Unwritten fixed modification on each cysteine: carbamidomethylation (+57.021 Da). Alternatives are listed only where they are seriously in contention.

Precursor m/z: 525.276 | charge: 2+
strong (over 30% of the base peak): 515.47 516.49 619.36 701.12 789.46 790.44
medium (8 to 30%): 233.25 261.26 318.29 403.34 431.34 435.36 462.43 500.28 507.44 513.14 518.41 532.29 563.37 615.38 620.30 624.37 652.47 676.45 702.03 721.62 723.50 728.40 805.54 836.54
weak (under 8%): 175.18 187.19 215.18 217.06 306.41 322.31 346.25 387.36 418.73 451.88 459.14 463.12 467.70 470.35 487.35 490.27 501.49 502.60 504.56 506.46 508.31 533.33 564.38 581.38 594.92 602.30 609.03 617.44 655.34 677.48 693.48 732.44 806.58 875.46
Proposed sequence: FLGLSPEMR [confident]
Modified residues: none; Theoretical neutral mass: 1048.5376 Da; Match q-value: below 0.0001; Measured neutral mass: 1048.537 Da; Order not fixed by the main ion series: E7-M8
Matched peaks: y1 175.18, a2 233.25, b2 261.26, b3 318.29, a4 403.34, b4 431.34, y3 435.36, y8²⁺ 451.88, b5-H2O 500.28, p-H2O²⁺ 516.49, b5 518.41, y4 532.29, y4 13C 533.33, y5-NH3 602.30, b6 615.38, y5 619.36, y5 13C 620.30, y6 732.44, y7 789.46, y7 13C 790.44, b8 875.46

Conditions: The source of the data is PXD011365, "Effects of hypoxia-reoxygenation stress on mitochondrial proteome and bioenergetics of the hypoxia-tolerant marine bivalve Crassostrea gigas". The sample derives from Magallana gigas. Conditions of this sample: material: gill mitochondria; extract: phosphoprotein-enriched mitochondrial proteins. Digestion enzyme: trypsin. Fragment tolerance: 0.5 m/z.